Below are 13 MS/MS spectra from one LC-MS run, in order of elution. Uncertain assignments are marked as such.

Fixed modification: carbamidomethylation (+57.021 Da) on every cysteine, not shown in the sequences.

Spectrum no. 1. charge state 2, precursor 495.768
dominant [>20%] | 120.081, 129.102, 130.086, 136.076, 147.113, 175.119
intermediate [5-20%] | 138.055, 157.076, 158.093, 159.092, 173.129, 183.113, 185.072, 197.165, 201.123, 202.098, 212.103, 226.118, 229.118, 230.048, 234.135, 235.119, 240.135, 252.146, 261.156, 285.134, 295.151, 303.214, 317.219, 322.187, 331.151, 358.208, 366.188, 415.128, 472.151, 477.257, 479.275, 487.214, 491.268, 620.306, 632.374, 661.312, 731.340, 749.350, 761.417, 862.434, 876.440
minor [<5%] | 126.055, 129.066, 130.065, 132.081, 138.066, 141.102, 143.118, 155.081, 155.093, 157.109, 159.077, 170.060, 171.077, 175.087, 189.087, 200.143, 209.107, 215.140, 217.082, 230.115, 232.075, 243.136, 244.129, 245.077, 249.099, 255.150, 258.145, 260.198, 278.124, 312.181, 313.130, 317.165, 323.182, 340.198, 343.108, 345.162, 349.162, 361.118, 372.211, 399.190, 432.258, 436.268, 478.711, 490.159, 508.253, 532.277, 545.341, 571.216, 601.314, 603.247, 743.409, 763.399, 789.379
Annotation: 175.119: y1, 303.214: y2, 432.258: y3, 545.341: y4, 632.374: y5, 761.417: y6, 876.440: y7, 229.118: b2, 157.109: y1-H2O, 158.093: y1-NH3, 743.409: y6-H2O, 372.211: y6-H2O^2, 201.123: a2
Call: LDESLEKR picked at isotope +1 0.99
Theoretical neutral mass: 988.5189 Da; Neutral mass: 989.521 Da (M+1 peak)

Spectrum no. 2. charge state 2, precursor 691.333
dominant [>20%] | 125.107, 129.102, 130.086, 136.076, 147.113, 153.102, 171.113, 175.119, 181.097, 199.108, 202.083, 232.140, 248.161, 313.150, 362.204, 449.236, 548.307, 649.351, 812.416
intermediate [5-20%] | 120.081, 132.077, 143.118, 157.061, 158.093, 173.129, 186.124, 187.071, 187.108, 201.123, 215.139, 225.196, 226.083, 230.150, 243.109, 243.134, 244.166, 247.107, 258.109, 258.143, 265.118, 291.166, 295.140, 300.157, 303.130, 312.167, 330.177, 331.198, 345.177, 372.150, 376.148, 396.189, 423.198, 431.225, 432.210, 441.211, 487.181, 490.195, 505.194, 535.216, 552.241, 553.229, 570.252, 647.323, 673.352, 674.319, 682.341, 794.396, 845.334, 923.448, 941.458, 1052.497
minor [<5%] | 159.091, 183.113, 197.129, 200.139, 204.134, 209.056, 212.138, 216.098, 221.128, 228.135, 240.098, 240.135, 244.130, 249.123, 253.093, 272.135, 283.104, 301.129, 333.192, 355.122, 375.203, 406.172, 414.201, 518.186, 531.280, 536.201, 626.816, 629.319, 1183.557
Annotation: 147.113: y1, 248.161: y2, 362.204: y3, 449.236: y4, 548.307: y5, 649.351: y6, 812.416: y7, 941.458: y8, 1183.557: y10, 199.108: b2, 313.150: b3, 441.211: b4, 570.252: b5, 129.102: y1-H2O, 130.086: y1-NH3, 230.150: y2-H2O, 345.177: y3-NH3, 431.225: y4-H2O, 432.210: y4-NH3, 531.280: y5-NH3, 923.448: y8-H2O, 1052.497: y9-NH3, 181.097: b2-H2O, 295.140: b3-H2O, 423.198: b4-H2O, 552.241: b5-H2O, 553.229: b5-NH3, 171.113: a2, 173.129: int. TV-CO, 183.113: int. TV-H2O, 187.108: int. VS, 201.123: int. TV, 202.083: int. SN, 216.098: int. NT, 240.098: int. QE-H2O, 243.109: int. NQ, 247.107: int. YT-H2O, 258.109: int. QE, 265.118: int. YT, 303.130: int. SNT, 372.150: int. NQE, 535.216: int. NQEY, 136.076: Imm-Y
Call: (+42.01)-VGNQEYTVSNTK 0.80
Neutral mass: 1380.651 Da

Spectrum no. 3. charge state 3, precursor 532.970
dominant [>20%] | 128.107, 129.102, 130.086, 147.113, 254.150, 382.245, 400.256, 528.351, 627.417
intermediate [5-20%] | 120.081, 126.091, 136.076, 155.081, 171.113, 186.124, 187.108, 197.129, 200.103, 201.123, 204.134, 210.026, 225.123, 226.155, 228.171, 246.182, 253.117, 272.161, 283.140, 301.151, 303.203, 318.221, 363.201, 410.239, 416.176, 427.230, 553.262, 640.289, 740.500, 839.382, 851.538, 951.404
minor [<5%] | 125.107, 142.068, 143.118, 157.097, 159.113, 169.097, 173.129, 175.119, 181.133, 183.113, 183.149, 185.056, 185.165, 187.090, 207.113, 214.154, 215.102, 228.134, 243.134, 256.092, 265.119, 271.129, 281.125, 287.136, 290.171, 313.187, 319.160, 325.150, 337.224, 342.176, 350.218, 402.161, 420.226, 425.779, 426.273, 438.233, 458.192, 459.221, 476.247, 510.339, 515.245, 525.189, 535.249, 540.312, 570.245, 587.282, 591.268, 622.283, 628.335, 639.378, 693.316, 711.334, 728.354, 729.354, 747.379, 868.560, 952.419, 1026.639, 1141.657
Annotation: 147.113: y1, 246.182: y2, 303.203: y3, 400.256: y4, 528.351: y5, 627.417: y6, 740.500: y7, 868.560: y8, 1026.639: y10, 1141.657: y11, 271.129: b2, 129.102: y1-H2O, 130.086: y1-NH3, 228.171: y2-H2O, 382.245: y4-H2O, 851.538: y8-NH3, 426.273: y8-NH3^2, 253.117: b2-H2O, 438.233: b4-H2O, 553.262: b5-H2O, 640.289: b6-H2O, 711.334: b7-H2O, 839.382: b8-H2O, 128.107: a1, 243.134: a2, 155.081: int. PG, 157.097: int. GV, 186.124: int. GK, 200.103: int. AQ, 226.155: int. KP, 254.150: int. PGV, 287.136: int. SAQ, 301.151: int. DGK, 313.187: int. AQI, 402.161: int. DSAQ, 416.176: int. DGKD
Call: (+42.01)-LDGKDSAQIVKPGVK 0.90
Theoretical neutral mass: 1595.8883 Da; Neutral mass: 1595.888 Da

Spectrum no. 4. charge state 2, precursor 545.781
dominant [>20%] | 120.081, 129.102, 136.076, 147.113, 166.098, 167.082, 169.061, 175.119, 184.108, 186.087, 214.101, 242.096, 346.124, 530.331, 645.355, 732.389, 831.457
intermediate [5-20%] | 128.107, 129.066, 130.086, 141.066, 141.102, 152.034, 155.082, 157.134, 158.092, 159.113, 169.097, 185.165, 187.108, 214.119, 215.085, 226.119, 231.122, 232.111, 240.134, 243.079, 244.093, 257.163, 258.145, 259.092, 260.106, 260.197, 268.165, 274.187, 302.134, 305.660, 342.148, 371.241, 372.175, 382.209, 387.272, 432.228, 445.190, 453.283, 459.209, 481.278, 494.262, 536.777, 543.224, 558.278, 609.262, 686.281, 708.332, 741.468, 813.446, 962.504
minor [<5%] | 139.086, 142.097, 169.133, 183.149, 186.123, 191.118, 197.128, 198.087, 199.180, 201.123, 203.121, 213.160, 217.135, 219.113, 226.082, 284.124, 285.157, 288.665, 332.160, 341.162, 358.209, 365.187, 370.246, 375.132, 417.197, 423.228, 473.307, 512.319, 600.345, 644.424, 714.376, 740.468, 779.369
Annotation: 175.119: y1, 274.187: y2, 387.272: y3, 530.331: y4, 645.355: y5, 732.389: y6, 831.457: y7, 962.504: y8, 260.106: b2, 158.092: y1-NH3, 257.163: y2-NH3, 370.246: y3-NH3, 512.319: y4-H2O, 714.376: y6-H2O, 813.446: y7-H2O, 242.096: b2-H2O, 243.079: b2-NH3, 341.162: b3-H2O, 342.148: b3-NH3, 543.224: b5-H2O, 686.281: b6-H2O, 232.111: a2, 536.777: precursor-H2O^2, 284.124: int. VSD-H2O, 302.134: int. VSD, 346.124: int. SDE(+14.02), 372.175: int. DE(+14.02)L, 445.190: int. VSDE(+14.02), 459.209: int. SDE(+14.02)L
Call: QMVSDE(+14.02)LVR 0.90
Theoretical neutral mass: 1089.5488 Da; Neutral mass: 1089.547 Da

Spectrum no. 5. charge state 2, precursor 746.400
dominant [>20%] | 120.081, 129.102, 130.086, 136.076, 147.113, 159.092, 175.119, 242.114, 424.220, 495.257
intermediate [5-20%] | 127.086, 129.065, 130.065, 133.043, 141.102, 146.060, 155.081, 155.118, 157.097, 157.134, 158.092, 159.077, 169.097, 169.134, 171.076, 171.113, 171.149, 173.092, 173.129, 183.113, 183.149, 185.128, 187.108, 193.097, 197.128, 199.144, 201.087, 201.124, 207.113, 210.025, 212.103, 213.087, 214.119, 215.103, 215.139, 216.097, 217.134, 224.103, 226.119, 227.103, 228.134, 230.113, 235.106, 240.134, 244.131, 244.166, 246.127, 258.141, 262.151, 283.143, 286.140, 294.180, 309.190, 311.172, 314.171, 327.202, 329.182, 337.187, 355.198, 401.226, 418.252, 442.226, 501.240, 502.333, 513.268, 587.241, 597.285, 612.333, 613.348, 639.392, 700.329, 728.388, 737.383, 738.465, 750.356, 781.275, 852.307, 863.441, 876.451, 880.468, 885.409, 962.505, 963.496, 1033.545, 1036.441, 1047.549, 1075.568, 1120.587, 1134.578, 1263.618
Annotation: 175.119: y1, 418.252: y3, 880.468: y7, 155.081: b2, 242.114: b3, 355.198: b4, 442.226: b5, 513.268: b6, 612.333: b7, 158.092: y1-NH3, 401.226: y3-NH3, 750.356: y6-NH3, 863.441: y7-NH3, 962.505: y8-NH3, 1033.545: y9-NH3, 224.103: b3-H2O, 337.187: b4-H2O, 424.220: b5-H2O, 495.257: b6-H2O, 127.086: a2, 214.119: a3, 327.202: a4, 136.076: Imm-Y
Call: (+26.02)-AGSLSAVIAYDSRR 0.90
Theoretical neutral mass: 1490.7841 Da; Neutral mass: 1490.785 Da

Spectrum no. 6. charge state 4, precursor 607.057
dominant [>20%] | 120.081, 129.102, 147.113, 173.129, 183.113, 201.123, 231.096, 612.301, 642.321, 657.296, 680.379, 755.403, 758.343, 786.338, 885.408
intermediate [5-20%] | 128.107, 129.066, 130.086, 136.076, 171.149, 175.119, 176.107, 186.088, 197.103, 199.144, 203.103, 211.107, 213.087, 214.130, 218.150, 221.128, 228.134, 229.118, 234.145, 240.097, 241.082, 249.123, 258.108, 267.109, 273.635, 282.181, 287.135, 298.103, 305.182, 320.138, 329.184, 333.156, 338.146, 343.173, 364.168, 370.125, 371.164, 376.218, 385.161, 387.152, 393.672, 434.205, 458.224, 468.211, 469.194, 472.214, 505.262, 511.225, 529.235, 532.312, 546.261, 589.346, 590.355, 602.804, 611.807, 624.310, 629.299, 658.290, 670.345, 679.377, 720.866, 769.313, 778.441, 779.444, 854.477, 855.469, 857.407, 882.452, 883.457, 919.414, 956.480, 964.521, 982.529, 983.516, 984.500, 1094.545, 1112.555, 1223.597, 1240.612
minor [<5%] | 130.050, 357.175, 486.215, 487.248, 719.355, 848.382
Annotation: 147.113: y1, 218.150: y2, 305.182: y3, 376.218: y4, 505.262: y5, 642.321: y6, 755.403: y7, 854.477: y8, 983.516: y9, 1112.555: y10, 1240.612: y11, 670.345: y12^2, 720.866: y13^2, 214.130: b2, 343.173: b3, 472.214: b4, 529.235: b5, 657.296: b6, 786.338: b7, 393.672: b7^2, 885.408: b8, 129.102: y1-H2O, 130.086: y1-NH3, 201.123: y2-NH3, 487.248: y5-H2O, 624.310: y6-H2O, 1094.545: y10-H2O, 1223.597: y11-NH3, 611.807: y11-H2O^2, 612.301: y11-NH3^2, 197.103: b2-NH3, 511.225: b5-H2O, 769.313: b7-NH3, 385.161: b7-NH3^2, 434.205: b8-H2O^2, 629.299: a6, 758.343: a7, 857.407: a8, 171.149: int. VV-CO, 186.088: int. GQ, 199.144: int. VV, 211.107: int. EV-H2O, 228.134: int. VQ, 229.118: int. EV, 240.097: int. QE-H2O, 258.108: int. QE, 267.109: int. HE, 320.138: int. HEA-H2O, 329.184: int. TVQ, 338.146: int. HEA, 357.175: int. QEV, 387.152: int. QEE, 458.224: int. TVQE
Call: GREEGQEVVTVQEEVIHEASAK picked at isotope +1 0.99
Theoretical neutral mass: 2423.1928 Da; Neutral mass: 2424.199 Da (M+1 peak)

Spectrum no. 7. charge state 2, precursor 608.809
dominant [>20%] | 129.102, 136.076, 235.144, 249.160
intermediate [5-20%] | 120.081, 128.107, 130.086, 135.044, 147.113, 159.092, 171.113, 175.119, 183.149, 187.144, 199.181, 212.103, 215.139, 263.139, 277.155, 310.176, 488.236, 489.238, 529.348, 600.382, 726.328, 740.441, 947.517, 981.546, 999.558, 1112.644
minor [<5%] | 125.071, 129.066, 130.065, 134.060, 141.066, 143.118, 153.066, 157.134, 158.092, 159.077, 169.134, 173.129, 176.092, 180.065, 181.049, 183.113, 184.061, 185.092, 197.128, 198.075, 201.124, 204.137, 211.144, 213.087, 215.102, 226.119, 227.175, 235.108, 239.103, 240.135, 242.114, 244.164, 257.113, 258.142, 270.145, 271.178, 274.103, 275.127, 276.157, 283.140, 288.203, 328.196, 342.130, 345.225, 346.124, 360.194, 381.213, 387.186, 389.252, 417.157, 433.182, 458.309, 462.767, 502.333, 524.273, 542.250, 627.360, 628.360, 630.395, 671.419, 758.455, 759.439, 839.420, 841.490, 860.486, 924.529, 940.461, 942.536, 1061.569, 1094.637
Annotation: 147.113: y1, 310.176: y2, 381.213: y3, 524.273: y4, 726.328: y6, 839.420: y7, 940.461: y8, 277.155: b2, 129.102: y1-H2O, 130.086: y1-NH3, 360.194: b3-H2O, 249.160: a2, 346.124: int. SDE(+14.02), 136.076: Imm-Y
Call: YLTLSDE(+14.02)AYK 0.75
Neutral mass: 1215.603 Da

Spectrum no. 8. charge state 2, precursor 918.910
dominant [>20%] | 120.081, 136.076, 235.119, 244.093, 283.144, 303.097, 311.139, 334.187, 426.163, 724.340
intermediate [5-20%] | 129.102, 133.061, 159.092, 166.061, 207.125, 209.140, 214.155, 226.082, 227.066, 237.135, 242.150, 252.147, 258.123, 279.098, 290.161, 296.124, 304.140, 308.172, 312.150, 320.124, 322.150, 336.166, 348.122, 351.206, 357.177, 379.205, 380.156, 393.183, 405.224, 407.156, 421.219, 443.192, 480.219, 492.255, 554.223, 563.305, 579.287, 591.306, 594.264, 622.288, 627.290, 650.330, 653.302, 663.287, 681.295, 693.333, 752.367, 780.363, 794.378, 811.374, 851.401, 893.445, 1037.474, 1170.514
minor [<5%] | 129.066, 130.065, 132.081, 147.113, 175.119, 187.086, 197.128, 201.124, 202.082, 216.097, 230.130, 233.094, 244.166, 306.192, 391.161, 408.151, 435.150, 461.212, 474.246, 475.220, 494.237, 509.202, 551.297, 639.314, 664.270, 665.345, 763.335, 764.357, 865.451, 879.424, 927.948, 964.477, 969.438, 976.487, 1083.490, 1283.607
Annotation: 320.124: y2, 391.161: y3, 627.290: y5, 724.340: y6, 811.374: y7, 969.438: y9, 1083.490: y10, 1170.514: y11, 1283.607: y12, 311.139: b2, 426.163: b3, 554.223: b4, 408.151: b3-H2O, 283.144: a2, 304.140: int. SPH-H2O, 308.172: int. HVA, 322.150: int. SPH, 334.187: int. PHV, 357.177: int. DQL, 405.224: int. PHVA, 407.156: int. YDQ, 421.219: int. SPHV, 591.306: int. PHVAW, 120.081: Imm-F, 136.076: Imm-Y, 159.092: Imm-W
Call: FYDQLSNSASPHVAWD 0.99
Theoretical neutral mass: 1835.8115 Da; Neutral mass: 1835.805 Da

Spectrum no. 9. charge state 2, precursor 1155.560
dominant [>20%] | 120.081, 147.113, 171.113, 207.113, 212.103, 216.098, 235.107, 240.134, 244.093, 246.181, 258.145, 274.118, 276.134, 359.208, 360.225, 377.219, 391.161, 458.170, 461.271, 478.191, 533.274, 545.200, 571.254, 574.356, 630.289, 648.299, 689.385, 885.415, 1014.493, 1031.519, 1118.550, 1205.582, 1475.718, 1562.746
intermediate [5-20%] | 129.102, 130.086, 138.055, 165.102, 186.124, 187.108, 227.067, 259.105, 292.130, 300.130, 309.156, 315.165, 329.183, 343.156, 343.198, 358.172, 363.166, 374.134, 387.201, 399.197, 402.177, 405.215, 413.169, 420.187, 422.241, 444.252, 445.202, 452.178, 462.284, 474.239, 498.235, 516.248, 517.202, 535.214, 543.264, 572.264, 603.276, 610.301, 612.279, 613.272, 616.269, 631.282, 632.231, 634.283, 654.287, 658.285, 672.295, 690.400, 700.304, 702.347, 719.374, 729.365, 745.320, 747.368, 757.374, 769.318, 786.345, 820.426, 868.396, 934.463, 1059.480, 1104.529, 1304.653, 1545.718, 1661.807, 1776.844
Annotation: 147.113: y1, 246.181: y2, 360.225: y3, 461.271: y4, 574.356: y5, 689.385: y6, 820.426: y7, 934.463: y8, 1031.519: y9, 1118.550: y10, 1205.582: y11, 1304.653: y12, 1475.718: y14, 1562.746: y15, 1661.807: y16, 1776.844: y17, 171.113: b2, 258.145: b3, 405.215: b4, 533.274: b5, 648.299: b6, 747.368: b7, 1104.529: b11, 129.102: y1-H2O, 130.086: y1-NH3, 343.198: y3-NH3, 1014.493: y9-NH3, 1545.718: y15-NH3, 240.134: b3-H2O, 387.201: b4-H2O, 516.248: b5-NH3, 630.289: b6-H2O, 377.219: a4, 719.374: a7, 187.108: int. VS, 207.113: int. SF-CO, 212.103: int. PN, 216.098: int. TN, 235.107: int. SF, 244.093: int. QD, 259.105: int. SGN, 274.118: int. GSF-H2O, 276.134: int. FQ, 292.130: int. GSF, 315.165: int. TNV, 329.183: int. ITN, 358.172: int. VSGN, 363.166: int. SFQ, 391.161: int. FQD, 420.187: int. GSFQ, 458.170: int. PNMD, 478.191: int. SFQD, 571.254: int. PNMDI, 120.081: Imm-F
Call: LGSFQDVSGNVSSPNMDITNVK picked at isotope +1 0.99
Theoretical neutral mass: 2308.1005 Da; Neutral mass: 2309.105 Da (M+1 peak)

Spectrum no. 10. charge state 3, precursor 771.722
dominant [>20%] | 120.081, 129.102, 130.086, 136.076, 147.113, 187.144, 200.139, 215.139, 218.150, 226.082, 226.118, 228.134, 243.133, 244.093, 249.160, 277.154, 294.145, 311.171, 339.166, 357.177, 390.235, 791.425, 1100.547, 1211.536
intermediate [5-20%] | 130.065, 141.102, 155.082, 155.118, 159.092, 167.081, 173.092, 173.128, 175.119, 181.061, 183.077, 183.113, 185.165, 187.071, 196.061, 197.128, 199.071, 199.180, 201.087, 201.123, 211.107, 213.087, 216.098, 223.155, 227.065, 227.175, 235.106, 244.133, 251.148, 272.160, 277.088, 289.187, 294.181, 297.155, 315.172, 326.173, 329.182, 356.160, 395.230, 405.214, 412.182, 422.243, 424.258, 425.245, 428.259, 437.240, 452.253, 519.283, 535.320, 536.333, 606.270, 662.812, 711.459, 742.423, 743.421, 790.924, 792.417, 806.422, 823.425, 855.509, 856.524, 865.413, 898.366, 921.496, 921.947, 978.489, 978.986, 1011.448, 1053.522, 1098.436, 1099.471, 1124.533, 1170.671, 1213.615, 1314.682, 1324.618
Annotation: 147.113: y1, 218.150: y2, 289.187: y3, 390.235: y4, 865.413: y15^2, 921.947: y16^2, 978.489: y17^2, 244.093: b2, 357.177: b3, 129.102: y1-H2O, 130.086: y1-NH3, 200.139: y2-H2O, 201.123: y2-NH3, 272.160: y3-NH3, 226.082: b2-H2O, 227.065: b2-NH3, 339.166: b3-H2O, 452.253: b4-H2O, 216.098: a2, 329.182: a3, 120.081: Imm-F, 136.076: Imm-Y, 978.986: y17^2 iso1
Call: ENILLFNDRYSDAELETAAK picked at isotope +1 0.90
Theoretical neutral mass: 2311.1332 Da; Neutral mass: 2312.144 Da (M+1 peak)

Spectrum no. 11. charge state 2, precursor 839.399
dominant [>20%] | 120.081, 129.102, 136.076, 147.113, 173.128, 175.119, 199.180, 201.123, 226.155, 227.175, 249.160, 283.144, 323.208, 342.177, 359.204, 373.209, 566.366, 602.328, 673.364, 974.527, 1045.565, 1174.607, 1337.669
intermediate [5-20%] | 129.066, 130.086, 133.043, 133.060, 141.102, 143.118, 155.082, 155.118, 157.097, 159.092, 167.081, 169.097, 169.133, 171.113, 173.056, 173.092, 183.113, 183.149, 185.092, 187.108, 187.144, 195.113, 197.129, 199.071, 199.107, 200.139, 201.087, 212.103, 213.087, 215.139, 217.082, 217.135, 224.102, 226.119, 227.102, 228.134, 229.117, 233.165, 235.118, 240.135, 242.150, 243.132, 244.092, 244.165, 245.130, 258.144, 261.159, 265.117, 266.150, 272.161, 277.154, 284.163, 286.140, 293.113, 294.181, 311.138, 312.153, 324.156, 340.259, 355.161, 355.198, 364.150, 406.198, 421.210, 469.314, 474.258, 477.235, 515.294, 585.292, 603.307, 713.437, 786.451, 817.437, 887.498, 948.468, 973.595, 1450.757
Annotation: 147.113: y1, 373.209: y3, 474.258: y4, 603.307: y5, 817.437: y7, 948.468: y8, 229.117: b2, 286.140: b3, 129.102: y1-H2O, 130.086: y1-NH3, 355.198: y3-H2O, 585.292: y5-H2O, 201.123: a2, 258.144: a3
Call: N(+0.98)IGDESIMTIETPEK 0.90
Theoretical neutral mass: 1676.7815 Da; Neutral mass: 1676.783 Da

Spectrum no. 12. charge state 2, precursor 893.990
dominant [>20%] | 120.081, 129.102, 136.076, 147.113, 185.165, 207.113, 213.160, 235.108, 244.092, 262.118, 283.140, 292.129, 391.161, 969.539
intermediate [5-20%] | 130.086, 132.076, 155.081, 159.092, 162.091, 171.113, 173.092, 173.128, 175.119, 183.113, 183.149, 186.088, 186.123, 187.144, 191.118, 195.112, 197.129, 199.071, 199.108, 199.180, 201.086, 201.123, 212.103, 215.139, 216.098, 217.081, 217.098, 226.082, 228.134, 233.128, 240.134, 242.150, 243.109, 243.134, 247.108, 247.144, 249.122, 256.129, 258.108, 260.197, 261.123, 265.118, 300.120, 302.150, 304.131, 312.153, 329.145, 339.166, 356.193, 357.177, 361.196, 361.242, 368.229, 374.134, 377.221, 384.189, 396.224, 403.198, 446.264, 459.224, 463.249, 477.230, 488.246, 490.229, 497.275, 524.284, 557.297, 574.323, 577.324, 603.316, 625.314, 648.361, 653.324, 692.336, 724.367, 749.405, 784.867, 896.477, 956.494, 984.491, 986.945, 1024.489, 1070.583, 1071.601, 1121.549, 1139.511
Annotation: 147.113: y1, 446.264: y4, 574.323: y5, 969.539: y9, 1070.583: y10, 213.160: b2, 603.316: b5, 129.102: y1-H2O, 130.086: y1-NH3, 557.297: y5-NH3, 896.477: b8-H2O, 185.165: a2, 283.140: int. PNA, 329.145: int. QEA, 339.166: int. NEI-H2O, 357.177: int. NEI, 384.189: int. TPNA, 391.161: int. FNE, 396.224: int. PNAI, 490.229: int. VFNE, 524.284: int. PNAIQ, 653.324: int. PNAIQE, 120.081: Imm-F
Call: IVFNEITPNAIQEAVK picked at isotope +1 0.85
Theoretical neutral mass: 1784.9672 Da; Neutral mass: 1785.965 Da (M+1 peak)

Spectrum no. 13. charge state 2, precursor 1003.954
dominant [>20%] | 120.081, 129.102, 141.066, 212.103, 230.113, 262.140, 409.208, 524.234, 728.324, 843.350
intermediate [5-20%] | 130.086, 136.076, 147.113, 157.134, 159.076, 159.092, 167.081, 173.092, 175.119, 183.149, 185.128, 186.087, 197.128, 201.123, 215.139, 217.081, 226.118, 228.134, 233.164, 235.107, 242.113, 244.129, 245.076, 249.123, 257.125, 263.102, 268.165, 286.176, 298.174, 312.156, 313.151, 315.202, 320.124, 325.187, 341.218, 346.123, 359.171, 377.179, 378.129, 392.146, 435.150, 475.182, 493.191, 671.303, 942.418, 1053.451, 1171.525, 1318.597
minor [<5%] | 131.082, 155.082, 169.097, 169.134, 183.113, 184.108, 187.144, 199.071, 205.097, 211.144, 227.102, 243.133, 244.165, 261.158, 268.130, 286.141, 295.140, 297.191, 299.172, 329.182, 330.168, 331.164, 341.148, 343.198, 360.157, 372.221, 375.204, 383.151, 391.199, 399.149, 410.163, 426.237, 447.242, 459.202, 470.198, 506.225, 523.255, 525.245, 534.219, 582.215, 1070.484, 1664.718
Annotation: 147.113: y1, 262.140: y2, 409.208: y3, 524.234: y4, 671.303: y5, 728.324: y6, 843.350: y7, 942.418: y8, 1070.484: y9, 1171.525: y10, 1318.597: y11, 159.076: b2, 230.113: b3, 343.198: b4, 129.102: y1-H2O, 130.086: y1-NH3, 244.129: y2-H2O, 391.199: y3-H2O, 506.225: y4-H2O, 1053.451: y9-NH3, 141.066: b2-H2O, 212.103: b3-H2O, 325.187: b4-H2O, 426.237: b5-H2O, 131.082: a2, 315.202: a4, 155.082: int. TA-H2O, 157.134: int. AL-CO, 173.092: int. TA, 185.128: int. AL, 187.144: int. LT-CO, 197.128: int. LT-H2O, 199.071: int. TD-H2O, 205.097: int. GF, 215.139: int. LT, 217.081: int. TD, 228.134: int. QV, 235.107: int. FD-CO, 245.076: int. DE, 249.123: int. FT, 263.102: int. FD, 268.165: int. TAL-H2O, 286.176: int. TAL, 312.156: int. LTD-H2O, 320.124: int. DGF, 329.182: int. TQV, 330.168: int. LTD, 346.123: int. TDE, 359.171: int. FTQ-H2O, 377.179: int. FTQ, 378.129: int. DFD, 392.146: int. DEF, 435.150: int. DGFD, 493.191: int. TDEF, 120.081: Imm-F
Call: GTALTDEFTQVDGFDFDK picked at isotope +1 0.99
Theoretical neutral mass: 2004.8953 Da; Neutral mass: 2005.893 Da (M+1 peak)

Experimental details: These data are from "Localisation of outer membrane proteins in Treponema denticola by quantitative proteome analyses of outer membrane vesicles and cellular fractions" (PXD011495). The sample was obtained from Treponema denticola ATCC 35405. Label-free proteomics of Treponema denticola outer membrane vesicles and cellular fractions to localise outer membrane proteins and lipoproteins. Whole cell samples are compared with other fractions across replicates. Recorded for this sample: strain: ATCC 35405. Digested with trypsin. Measurements were performed with Q Exactive as the instrument.